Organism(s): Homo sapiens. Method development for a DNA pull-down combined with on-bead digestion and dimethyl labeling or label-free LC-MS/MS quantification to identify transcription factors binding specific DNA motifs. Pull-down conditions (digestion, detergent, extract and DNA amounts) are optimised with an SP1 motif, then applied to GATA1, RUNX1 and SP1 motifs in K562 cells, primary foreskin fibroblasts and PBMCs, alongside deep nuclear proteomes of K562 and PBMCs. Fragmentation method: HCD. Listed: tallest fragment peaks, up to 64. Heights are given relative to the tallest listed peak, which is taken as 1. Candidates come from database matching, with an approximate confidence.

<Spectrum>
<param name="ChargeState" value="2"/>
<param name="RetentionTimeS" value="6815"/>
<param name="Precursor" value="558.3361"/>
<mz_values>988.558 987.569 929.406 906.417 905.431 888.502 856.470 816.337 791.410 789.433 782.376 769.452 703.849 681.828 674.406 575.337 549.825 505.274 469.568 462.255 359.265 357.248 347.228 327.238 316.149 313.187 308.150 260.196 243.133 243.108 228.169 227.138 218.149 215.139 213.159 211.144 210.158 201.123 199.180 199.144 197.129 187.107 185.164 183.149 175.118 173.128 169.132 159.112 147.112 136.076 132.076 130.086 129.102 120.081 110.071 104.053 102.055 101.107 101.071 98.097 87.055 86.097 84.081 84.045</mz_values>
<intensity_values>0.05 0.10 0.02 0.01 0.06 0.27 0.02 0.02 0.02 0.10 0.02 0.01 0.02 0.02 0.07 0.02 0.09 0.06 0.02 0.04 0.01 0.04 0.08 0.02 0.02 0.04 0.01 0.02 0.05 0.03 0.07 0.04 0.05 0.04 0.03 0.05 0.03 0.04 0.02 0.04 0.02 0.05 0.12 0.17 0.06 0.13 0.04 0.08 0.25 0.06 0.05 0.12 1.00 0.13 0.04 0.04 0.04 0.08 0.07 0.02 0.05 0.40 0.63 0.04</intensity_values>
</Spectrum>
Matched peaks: y1 +K 147.112, y2 +I 260.196, y3 +S 347.228, y4 +D 462.255, y5 +L 575.337, y6 +V 674.406, y7 +D 789.433, y8 +V 888.502, y9 +V 987.569, b2 +KV 228.169, b3 +V 327.238, b8 856.470, y1-18 129.102, y1-17 130.086, b2-18 210.158, b2-17 211.144, a1 101.107, p-17^2 549.825, int. LDS 316.149, imm K-17 84.081, imm L/I 86.097
Shortlist:
- KVVDVLDSIK | 99%
Modified residues: none
Monoisotopic mass: 1114.6598 Da
Share of listed intensity explained: 64%
Protein's organism: Homo sapiens
Observed mass: 1114.658 Da